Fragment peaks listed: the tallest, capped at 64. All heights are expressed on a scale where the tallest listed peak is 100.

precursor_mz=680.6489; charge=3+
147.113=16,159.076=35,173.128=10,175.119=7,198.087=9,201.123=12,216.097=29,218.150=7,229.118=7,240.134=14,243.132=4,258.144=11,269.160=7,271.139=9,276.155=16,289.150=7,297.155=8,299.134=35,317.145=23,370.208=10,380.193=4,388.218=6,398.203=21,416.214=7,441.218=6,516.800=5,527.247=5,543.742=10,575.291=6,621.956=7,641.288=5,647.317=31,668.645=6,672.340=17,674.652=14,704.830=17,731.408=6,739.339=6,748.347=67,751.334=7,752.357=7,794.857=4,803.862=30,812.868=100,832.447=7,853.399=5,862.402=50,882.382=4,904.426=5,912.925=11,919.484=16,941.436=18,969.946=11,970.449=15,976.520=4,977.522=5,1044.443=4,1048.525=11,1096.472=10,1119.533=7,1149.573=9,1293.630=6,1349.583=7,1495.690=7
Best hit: TGGTVESDGSTESTGRLEEK (near certain)
Molecular formula: C80H134N24O38 | Error: -2.1 ppm | Bonds covered: 15 of 19 | Protein's organism: Homo sapiens | Measured neutral mass: 2038.925 Da
Peak identities: 147.113 -> y1; 159.076 -> b2; 173.128 -> int(TV-CO); 198.087 -> b3-H2O; 201.123 -> int(TV); 216.097 -> b3; 229.118 -> int(VE); 243.132 -> int(LE); 258.144 -> y2-H2O; 276.155 -> y2; 289.150 -> a4; 299.134 -> b4-H2O; 317.145 -> b4; 388.218 -> a5; 398.203 -> b5-H2O; 416.214 -> b5; 527.247 -> b6-H2O; 575.291 -> y10++; 647.317 -> y12++; 674.652 -> p-H2O+++; 704.830 -> y13++; 731.408 -> y6; 739.339 -> y14-H2O++; 748.347 -> y14++; 803.862 -> y15-H2O++; 812.868 -> y15++; 832.447 -> y7; 853.399 -> y16-H2O++; 862.402 -> y16++; 912.925 -> y17++; 919.484 -> y8; 941.436 -> y18++; 969.946 -> y19++; 970.449 -> y19++ isotope; 1048.525 -> y9; 1149.573 -> y10; 1293.630 -> y12; 1495.690 -> y14

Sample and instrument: Species in the dataset: Homo sapiens and Mus musculus. The digestion used trypsin. Recorded on Q Exactive.